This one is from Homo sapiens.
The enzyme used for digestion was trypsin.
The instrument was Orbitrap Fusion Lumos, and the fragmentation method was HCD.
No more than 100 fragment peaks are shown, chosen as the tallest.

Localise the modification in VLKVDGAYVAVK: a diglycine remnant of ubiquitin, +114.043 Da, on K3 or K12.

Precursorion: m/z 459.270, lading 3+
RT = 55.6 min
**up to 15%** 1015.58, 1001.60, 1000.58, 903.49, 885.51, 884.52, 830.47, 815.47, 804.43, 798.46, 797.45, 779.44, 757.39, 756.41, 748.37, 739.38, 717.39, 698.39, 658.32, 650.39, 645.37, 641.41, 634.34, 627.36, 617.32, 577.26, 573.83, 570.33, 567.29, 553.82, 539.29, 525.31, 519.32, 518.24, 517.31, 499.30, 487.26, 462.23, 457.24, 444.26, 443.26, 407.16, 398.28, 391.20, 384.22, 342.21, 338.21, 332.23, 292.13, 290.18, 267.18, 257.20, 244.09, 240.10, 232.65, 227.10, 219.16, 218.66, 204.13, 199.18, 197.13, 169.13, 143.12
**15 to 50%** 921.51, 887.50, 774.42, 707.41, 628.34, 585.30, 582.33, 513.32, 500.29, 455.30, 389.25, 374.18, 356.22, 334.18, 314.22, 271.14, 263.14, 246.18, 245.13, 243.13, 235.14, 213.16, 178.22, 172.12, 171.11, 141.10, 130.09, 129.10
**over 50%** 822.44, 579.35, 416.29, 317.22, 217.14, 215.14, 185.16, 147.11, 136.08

site: K3 | peptide: VLK[GG]VDGAYVAVK. Putting the modification on K3 matches y3+ at 317.22, y5+ at 579.35 and y8+ at 822.44; putting it on K12 does not.

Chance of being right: 99%
Peak identities: 185.16: a2+, 136.08: immonium Y, 317.22: y3+, 579.35: y5+, 822.44: y8+, 147.11: y1+, 416.29: y4+, 129.10: y1-H2O+, 921.51: y9+, 707.41: y7+, 246.18: y2+, 334.18: internal AYV, 213.16: b2+, 455.30: b3+, 130.09: y1-NH3+, 582.33: y10++, 457.24: internal K[GG]VD, 804.43: y8-H2O+, 903.49: y9-H2O+, 290.18: y5++, 398.28: y4-H2O+, 244.09: internal DGA, 407.16: internal DGAY, 570.33: internal LK[GG]VD, 292.13: internal GAY, 797.45: b7+, 650.39: y6+, 391.20: internal GAYV, 779.44: b7-H2O+